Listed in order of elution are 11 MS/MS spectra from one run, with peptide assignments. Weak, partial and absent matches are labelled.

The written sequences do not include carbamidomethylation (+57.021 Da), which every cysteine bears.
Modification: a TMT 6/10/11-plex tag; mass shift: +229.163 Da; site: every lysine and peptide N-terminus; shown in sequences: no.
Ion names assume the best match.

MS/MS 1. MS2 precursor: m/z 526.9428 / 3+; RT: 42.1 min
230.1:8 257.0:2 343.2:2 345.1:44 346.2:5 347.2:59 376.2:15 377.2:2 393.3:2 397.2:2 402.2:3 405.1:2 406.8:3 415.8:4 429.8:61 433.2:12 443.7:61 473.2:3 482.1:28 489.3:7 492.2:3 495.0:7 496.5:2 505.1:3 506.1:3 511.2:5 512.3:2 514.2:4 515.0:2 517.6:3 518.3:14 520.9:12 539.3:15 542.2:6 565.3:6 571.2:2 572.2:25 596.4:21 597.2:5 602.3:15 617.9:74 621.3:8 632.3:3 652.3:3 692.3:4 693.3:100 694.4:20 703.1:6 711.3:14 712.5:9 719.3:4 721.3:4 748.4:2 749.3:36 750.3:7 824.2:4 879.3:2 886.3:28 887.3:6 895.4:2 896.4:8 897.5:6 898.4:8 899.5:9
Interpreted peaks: 376.2 y1 +K; 539.3 y2 +Y; 596.4 y3 +G; 693.3 y4 +P; 347.2 y4 2+; 415.8 y5 2+ +H; 489.3 y6 2+ +F; 617.9 y8 2+ +PC; 345.1 b1 +D; 749.3 b4 +PCF; 886.3 b5 +H; 443.7 b5 2+; 492.2 b6 2+ +P; 602.3 b3 or b8 2+; 377.2 y1 iso1; 694.4 y4 iso1; 750.3 b4 iso1; 887.3 b5 iso1
Proposed peptide: DPCFHPGYK, firm, 99%
Modifications: only the fixed ones
Error: -0.0 ppm
Matched intensity: 61%
Bonds covered: 7 of 8
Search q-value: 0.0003
Protein: Ectonucleoside triphosphate diphosphohydrolase 1 (ENTPD1, P49961)
Taxon: Homo sapiens
Precursor neutral mass: 1577.807 Da

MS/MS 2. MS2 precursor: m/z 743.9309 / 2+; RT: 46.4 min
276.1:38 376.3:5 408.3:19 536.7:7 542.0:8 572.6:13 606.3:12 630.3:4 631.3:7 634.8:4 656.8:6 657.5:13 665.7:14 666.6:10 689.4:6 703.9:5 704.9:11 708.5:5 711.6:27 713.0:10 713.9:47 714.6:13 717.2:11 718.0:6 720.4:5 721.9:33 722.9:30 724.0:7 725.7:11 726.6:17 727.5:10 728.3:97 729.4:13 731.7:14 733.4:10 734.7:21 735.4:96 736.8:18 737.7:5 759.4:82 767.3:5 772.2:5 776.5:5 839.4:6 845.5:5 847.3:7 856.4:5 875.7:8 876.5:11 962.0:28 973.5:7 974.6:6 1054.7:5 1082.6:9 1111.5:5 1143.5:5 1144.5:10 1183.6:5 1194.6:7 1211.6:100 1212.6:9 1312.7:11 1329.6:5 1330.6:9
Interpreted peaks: 276.1 y2 +TR; 631.3 y5 +ILE; 759.4 y6 +Q; 973.5 y8 +VD; 728.3 b4; 1082.6 b7 +QIL; 1211.6 b8 +E; 606.3 b8 2+; 1312.7 b9 +T; 656.8 b9 2+; 1111.5 y9-H2O; 839.4 b5-NH3; 1194.6 b8-NH3; 1054.7 a7; 1183.6 a8; 734.7 parent-H2O 2+; 729.4 b4 iso1; 1212.6 b8 iso1
Proposed peptide: QRVDQILETR, firm, 98%
Modifications: only the fixed ones
Error: +0.4 ppm
Matched intensity: 42%
Bonds covered: 6 of 9
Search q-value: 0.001
Protein: Integrin alpha-7 (ITGA7, Q13683)
Taxon: Homo sapiens
Precursor neutral mass: 1485.847 Da

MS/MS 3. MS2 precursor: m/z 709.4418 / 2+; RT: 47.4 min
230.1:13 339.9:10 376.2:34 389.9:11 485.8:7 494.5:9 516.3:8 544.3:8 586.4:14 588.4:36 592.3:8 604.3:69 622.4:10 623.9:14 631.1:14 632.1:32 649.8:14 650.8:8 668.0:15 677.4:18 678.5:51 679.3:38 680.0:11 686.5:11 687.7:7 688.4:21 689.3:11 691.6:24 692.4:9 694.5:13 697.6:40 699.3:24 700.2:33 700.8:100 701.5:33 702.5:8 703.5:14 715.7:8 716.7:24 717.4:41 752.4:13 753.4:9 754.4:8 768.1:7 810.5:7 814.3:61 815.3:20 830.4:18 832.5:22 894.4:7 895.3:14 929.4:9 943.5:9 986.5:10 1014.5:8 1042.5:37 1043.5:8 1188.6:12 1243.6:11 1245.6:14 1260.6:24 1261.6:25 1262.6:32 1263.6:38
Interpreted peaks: 376.2 y1 +K; 588.4 y3 +LV; 717.4 y4 +E; 832.5 y5 +D; 586.4 b3 +LSR; 830.4 b5 +DE; 943.5 b6 +L; 1042.5 b7 +V; 485.8 y6-H2O 2+; 700.8 parent-H2O 2+; 1043.5 b7 iso1
Proposed peptide: LSRDELVK, firm, 99%
Modifications: only the fixed ones
Error: -1.1 ppm
Matched intensity: 25%
Bonds covered: 5 of 7
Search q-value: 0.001
Protein: Collagen alpha-1(VI) chain (COL6A1, P12109)
Taxon: Homo sapiens
Precursor neutral mass: 1416.869 Da

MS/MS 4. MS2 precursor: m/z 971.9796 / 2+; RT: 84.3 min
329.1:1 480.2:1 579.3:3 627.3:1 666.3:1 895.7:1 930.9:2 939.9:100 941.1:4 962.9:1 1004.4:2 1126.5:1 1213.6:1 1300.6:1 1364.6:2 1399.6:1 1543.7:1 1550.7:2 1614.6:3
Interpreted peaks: 329.1 y3 +PGR; 627.3 y7; 1004.4 y10 +MM[Oxidation]V; 1364.6 y14; 480.2 b2 +SY; 579.3 b3 +V; 666.3 b4 +S; 1543.7 b13; 1614.6 b14 +A
Proposed peptide: SYVSSGEMM[Oxidation]VGGLAPGR, tentative, 55% / SYVSSGEM[Oxidation]MVGGLAPGR, speculative, 35%
Protein: Glial fibrillary acidic protein (GFAP, P14136)
Taxon: Homo sapiens
Precursor neutral mass: 1941.945 Da

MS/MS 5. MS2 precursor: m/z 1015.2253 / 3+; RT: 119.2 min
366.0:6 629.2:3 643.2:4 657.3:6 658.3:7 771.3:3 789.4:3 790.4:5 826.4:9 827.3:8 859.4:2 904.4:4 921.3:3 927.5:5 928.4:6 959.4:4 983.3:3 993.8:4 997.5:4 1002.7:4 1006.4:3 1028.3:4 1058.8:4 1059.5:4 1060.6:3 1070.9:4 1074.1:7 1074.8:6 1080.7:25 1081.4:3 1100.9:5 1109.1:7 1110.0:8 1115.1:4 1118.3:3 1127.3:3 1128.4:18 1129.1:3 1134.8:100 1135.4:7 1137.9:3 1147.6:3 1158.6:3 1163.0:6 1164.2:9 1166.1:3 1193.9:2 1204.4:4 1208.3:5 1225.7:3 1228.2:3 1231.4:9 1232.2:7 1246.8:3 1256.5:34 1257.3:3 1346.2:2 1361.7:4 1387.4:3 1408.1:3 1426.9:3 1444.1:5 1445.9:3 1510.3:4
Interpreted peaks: 789.4 y5; 904.4 y6 +D; 859.4 b6; 1128.4 b17 2+; 1208.3 b18 2+ +C; 1256.5 b19 2+ +P
Proposed peptide: LQGDSEVKPEVSLGLEDCPGVK, good, 90%
Modifications: only the fixed ones
Error: +0.8 ppm
Matched intensity: 15%
Bonds covered: 5 of 21
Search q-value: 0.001
Protein: Armadillo repeat-containing X-linked protein 1 (ARMCX1, Q9P291)
Taxon: Homo sapiens
Precursor neutral mass: 3042.654 Da

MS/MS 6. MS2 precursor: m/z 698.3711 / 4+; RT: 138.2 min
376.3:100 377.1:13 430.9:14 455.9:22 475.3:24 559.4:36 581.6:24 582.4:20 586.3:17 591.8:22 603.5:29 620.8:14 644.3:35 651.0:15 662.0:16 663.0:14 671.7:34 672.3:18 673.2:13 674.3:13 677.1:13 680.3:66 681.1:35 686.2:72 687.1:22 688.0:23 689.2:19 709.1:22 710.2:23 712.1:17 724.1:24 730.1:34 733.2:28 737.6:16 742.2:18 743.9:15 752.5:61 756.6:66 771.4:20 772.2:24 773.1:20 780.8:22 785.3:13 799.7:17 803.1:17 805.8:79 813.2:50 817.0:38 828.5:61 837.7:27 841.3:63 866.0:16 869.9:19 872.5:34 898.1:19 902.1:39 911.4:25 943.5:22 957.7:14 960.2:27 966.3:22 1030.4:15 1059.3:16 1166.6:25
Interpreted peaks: 376.3 y1 +K; 475.3 y2 +V; 603.5 y3 +Q; 430.9 y5 2+ +WA; 559.4 y8 2+ +GEA; 688.0 y11 2+ +GSL; 752.5 y12 2+ +E; 817.0 y13 2+ +E; 960.2 y16 2+ +ASQ; 672.3 b4; 872.5 b6 +SL; 943.5 b7 +A; 1030.4 b8 +S; 709.1 b11 2+ +QEE; 737.6 b12 2+ +G; 780.8 b13 2+ +S; 837.7 b14 2+ +L; 866.0 b15 2+ +G; 966.3 b17 2+ +EA; 1059.3 b18 2+ +W; 586.3 y3-NH3; 828.5 b14-H2O 2+; 377.1 y1 iso1
Proposed peptide: LSQNSLASQEEGSLGEAWAQVK, firm, 99%
Modifications: only the fixed ones
Error: -1.7 ppm
Matched intensity: 37%
Bonds covered: 16 of 21
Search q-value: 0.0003
Protein: Growth arrest-specific protein 7 (GAS7, O60861)
Taxon: Homo sapiens
Precursor neutral mass: 2789.455 Da

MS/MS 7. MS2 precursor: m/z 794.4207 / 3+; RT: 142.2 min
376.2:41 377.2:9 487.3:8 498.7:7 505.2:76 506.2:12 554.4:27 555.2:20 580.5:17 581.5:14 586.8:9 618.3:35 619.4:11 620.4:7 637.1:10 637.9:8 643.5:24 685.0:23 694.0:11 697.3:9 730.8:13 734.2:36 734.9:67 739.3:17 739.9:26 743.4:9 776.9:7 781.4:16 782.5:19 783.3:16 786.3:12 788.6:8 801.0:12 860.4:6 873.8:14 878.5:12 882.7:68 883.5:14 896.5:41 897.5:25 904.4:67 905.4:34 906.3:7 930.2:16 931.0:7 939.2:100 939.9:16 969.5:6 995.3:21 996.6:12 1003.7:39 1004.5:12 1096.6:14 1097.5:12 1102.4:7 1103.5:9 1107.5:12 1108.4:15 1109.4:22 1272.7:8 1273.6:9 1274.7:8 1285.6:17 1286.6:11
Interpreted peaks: 376.2 y1 +K; 505.2 y2 +E; 618.3 y3 +L; 781.4 y4 +Y; 896.5 y5 +D; 498.7 y6 2+ +V; 1096.6 y7 +T; 739.9 y11 2+; 904.4 b7; 586.8 b10 2+ +PNG; 1285.6 b11 +L; 643.5 b11 2+; 694.0 b12 2+ +T; 743.4 b13 2+ +V; 801.0 b14 2+ +D; 882.7 b15 2+ +Y; 939.2 b16 2+ +L; 1003.7 b17 2+ +E; 487.3 y2-H2O; 788.6 parent-H2O 3+; 377.2 y1 iso1; 506.2 y2 iso1; 619.4 y3 iso1; 897.5 y5 iso1; 905.4 b7 iso1; 1097.5 y7 iso1; 1286.6 b11 iso1
Proposed peptide: ETGSGGWPNGLTVDYLEK, good, 90%
Modifications: only the fixed ones
Error: +3.6 ppm
Matched intensity: 57%
Bonds covered: 9 of 17
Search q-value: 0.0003
Protein: Prolow-density lipoprotein receptor-related protein 1 (LRP1, Q07954)
Taxon: Homo sapiens
Precursor neutral mass: 2380.240 Da

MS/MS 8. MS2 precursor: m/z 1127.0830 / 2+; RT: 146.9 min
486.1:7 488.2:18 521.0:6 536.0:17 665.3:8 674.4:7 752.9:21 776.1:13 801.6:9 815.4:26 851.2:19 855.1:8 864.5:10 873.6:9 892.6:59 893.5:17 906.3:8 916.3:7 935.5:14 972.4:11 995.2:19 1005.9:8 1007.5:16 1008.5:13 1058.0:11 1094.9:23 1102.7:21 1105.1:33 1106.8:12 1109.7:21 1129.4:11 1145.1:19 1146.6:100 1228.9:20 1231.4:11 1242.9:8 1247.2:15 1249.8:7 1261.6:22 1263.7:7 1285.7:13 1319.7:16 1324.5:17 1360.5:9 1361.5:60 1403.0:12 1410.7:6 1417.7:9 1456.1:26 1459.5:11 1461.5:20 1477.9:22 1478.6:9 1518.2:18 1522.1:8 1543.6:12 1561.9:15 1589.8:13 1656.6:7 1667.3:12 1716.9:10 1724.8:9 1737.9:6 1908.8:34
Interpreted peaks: 488.2 y4; 892.6 y8; 1007.5 y9 +D; 1319.7 y12 +AQL; 1477.9 y14 +GT; 1908.8 y18; 776.1 b5; 1361.5 b11; 1561.9 b13 +SI; 674.4 y6-H2O; 1589.8 y15-NH3; 815.4 b6-H2O; 916.3 b7-H2O; 1543.6 b13-H2O; 906.3 a7; 1737.9 a15; 893.5 y8 iso1; 1008.5 y9 iso1
Proposed peptide: DSQSEGTAQLDSIGFSIIR, good, 90%
Modifications: only the fixed ones
Error: +1.2 ppm
Matched intensity: 34%
Bonds covered: 7 of 18
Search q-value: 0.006
Protein: Rho GTPase-activating protein 26 (ARHGAP26, Q9UNA1)
Taxon: Homo sapiens
Precursor neutral mass: 2252.151 Da

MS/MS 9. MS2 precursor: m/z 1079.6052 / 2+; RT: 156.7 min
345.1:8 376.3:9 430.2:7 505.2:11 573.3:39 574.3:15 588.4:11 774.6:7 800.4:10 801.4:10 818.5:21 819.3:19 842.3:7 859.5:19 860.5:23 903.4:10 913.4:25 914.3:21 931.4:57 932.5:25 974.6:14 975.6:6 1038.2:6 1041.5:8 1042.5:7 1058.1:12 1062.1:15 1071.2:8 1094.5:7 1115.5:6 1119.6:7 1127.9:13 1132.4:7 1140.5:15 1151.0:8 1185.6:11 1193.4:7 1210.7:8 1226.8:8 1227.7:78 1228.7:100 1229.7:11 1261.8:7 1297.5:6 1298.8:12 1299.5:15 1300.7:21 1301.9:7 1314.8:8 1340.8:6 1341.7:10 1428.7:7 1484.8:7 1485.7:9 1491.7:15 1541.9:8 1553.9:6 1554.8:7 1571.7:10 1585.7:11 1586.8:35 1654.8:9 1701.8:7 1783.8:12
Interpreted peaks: 376.3 y1 +K; 505.2 y2 +E; 859.5 y5 +QLI; 974.6 y6 +D; 1227.7 y9 +PGV; 1340.8 y10 +I; 1484.8 y12 +GS; 1585.7 y13 +T; 345.1 b1 +D; 573.3 b3 +ID; 818.5 b6 +TGS; 931.4 b7 +I; 1299.5 b11; 1210.7 y9-NH3; 800.4 b6-H2O; 913.4 b7-H2O; 430.2 a2; 903.4 a7; 574.3 b3 iso1; 932.5 b7 iso1; 975.6 y6 iso1
Proposed peptide: DIDTGSIPGVDQLIEK, firm, 99%
Modifications: only the fixed ones
Error: +1.1 ppm
Matched intensity: 42%
Bonds covered: 9 of 15
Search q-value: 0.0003
Protein: Cingulin-like protein 1 (CGNL1, Q0VF96)
Taxon: Homo sapiens
Precursor neutral mass: 2157.196 Da

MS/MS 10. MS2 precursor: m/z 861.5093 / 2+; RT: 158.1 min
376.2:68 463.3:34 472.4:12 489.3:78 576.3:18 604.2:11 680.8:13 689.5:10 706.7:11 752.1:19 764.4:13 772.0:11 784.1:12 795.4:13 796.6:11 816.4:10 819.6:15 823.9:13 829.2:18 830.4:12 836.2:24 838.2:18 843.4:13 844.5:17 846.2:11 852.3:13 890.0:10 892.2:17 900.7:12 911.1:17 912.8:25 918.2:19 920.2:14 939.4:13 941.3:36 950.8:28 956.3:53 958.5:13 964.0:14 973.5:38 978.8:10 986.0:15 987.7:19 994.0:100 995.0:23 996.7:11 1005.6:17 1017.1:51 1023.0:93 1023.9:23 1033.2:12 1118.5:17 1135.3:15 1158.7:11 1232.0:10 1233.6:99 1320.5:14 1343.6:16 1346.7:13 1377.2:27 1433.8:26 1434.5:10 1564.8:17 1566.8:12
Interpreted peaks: 376.2 y1 +K; 489.3 y2 +I; 604.2 y3 +D; 958.5 y6 +QLL; 472.4 b2 +LE; 764.4 b4 +YE; 892.2 b5 +Q; 1005.6 b6 +L; 1118.5 b7 +L; 1233.6 b8 +D; 1346.7 b9 +I; 852.3 parent-H2O 2+
Proposed peptide: LEYEQLLDIK, firm, 99%
Modifications: only the fixed ones
Error: +1.4 ppm
Matched intensity: 25%
Bonds covered: 7 of 9
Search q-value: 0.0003
Precursor neutral mass: 1721.004 Da

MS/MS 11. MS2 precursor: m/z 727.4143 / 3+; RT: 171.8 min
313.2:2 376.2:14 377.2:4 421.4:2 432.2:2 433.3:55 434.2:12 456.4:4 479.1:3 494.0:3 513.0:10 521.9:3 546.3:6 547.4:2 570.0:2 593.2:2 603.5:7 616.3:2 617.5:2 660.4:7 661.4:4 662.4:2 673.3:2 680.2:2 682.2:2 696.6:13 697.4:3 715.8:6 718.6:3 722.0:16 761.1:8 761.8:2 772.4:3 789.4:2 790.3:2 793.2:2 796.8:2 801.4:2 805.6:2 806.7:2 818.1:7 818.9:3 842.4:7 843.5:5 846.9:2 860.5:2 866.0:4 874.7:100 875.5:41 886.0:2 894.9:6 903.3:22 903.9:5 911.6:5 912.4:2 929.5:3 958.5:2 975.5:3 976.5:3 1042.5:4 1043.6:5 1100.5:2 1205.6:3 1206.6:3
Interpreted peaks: 376.2 y1 +K; 433.3 y2 +G; 546.3 y3 +L; 660.4 y4 +N; 789.4 y5 +E; 860.5 y6 +A; 975.5 y7 +D; 903.9 y14 2+; 616.3 b4; 929.5 b7 +ILS; 1042.5 b8 +L; 521.9 b8 2+; 1205.6 b9 +Y; 696.6 b11 2+ +DA; 761.1 b12 2+ +E; 874.7 b14 2+ +NL; 903.3 b15 2+ +G; 772.4 y5-NH3; 911.6 b7-H2O; 513.0 b8-H2O 2+; 377.2 y1 iso1; 434.2 y2 iso1; 547.4 y3 iso1; 661.4 y4 iso1; 912.4 b7-H2O iso1; 976.5 y7 iso1
Proposed peptide: SGIEILSLYDAENLGK, firm, 99%
Modifications: only the fixed ones
Error: +3.2 ppm
Matched intensity: 64%
Bonds covered: 11 of 15
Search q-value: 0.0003
Protein: Long-chain-fatty-acid--CoA ligase 5 (ACSL5, Q9ULC5)
Taxon: Homo sapiens
Precursor neutral mass: 2179.221 Da

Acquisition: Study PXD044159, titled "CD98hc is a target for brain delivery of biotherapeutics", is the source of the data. The sample was prepared from Homo sapiens. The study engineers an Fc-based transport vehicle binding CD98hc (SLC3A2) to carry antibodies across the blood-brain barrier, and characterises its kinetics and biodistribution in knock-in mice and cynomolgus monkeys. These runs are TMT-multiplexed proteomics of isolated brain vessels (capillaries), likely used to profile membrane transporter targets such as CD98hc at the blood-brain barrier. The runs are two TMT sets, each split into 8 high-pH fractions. Brain capillaries lysed in DDM buffer, sonicated, reduced/alkylated, TCA-precipitated, LysC/trypsin digested, TMT 10-plex labelled, pooled, high-pH reversed-phase fractionated into 8 fractions; LC-MS2/MS3 on Orbitrap Fusion. Digestion protease: trypsin. Instrument: Orbitrap Fusion, CID. Low-resolution MS/MS; allow 0.5 m/z on fragment masses.